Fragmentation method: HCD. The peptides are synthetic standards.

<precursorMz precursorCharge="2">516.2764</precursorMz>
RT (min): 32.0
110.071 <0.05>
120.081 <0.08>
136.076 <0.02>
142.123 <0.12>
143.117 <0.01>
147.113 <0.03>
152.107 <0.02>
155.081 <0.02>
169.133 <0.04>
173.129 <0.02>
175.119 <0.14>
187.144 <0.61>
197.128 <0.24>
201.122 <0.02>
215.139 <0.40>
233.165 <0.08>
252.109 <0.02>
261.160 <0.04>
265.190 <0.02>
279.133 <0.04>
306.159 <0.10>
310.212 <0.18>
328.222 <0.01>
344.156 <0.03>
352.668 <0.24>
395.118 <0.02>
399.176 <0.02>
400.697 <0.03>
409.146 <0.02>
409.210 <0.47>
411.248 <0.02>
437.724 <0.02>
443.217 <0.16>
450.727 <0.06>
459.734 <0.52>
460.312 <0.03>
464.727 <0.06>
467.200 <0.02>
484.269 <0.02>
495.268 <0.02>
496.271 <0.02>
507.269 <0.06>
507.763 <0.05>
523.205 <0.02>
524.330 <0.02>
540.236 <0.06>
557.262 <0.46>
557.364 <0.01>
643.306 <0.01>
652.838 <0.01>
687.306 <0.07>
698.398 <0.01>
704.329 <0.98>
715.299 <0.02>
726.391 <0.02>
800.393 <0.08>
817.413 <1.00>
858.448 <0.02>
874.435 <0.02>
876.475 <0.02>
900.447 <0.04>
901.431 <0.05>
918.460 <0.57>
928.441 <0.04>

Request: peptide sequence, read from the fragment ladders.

The precursor's neutral mass is 1030.538 Da, given m/z 516.2764 and charge 2+.

y-ion series, C-terminus onward, starting at 19.018 (water plus a proton):
y1 175.119: +156.101 = R
y2 306.159: +131.040 = M
y3 443.217: +137.058 = H
y4 557.262: +114.045 = N
y5 704.329: +147.067 = F
y6 817.413: +113.084 = L/I
y7 918.460: +101.047 = T
From the last y ion to the whole peptide (MH+): 113.09 = L/I

b series from the N-terminal end, starting value H+ (1.007):
b2 215.139: +214.132 = a gap that may be L/I + T (this step gives no order)
b3 328.222: +113.083 = L/I
b ion 726.391: +398.169 = a gap, left open
Delta (MH+ - H2O - last b): 287.14 = a gap that may be M + R, or T + W (this step gives no order)

Matched peptide: ITLFNHMR. Calculated mass: 1030.538 Da. Telling L from I takes more than these masses.

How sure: 0.99
Fragment ions: 110.07 (imm(H)); 120.08 (imm(F)); 175.12 (y(1)); 187.14 (a(2)); 197.13 (b(2)-H2O); 215.14 (b(2)); 233.17 (internal LF-CO); 252.11 (internal NH); 261.16 (internal LF); 279.13 (y(4) 2+); 306.16 (y(2)); 310.21 (b(3)-H2O); 328.22 (b(3)); 344.16 (y(5)-NH3 2+); 352.67 (y(5) 2+); 399.18 (internal FNH); 400.70 (y(6)-NH3 2+); 409.21 (y(6) 2+); 443.22 (y(3)); 450.73 (y(7)-H2O 2+); 459.73 (y(7) 2+); 507.27 (prec-H2O 2+); 507.76 (prec-NH3 2+); 540.24 (y(4)-NH3); 557.26 (y(4)); 687.31 (y(5)-NH3); 698.40 (a(6)); 704.33 (y(5)); 726.39 (b(6)); 800.39 (y(6)-NH3); 817.41 (y(6)); 900.45 (y(7)-H2O); 901.43 (y(7)-NH3); 918.46 (y(7))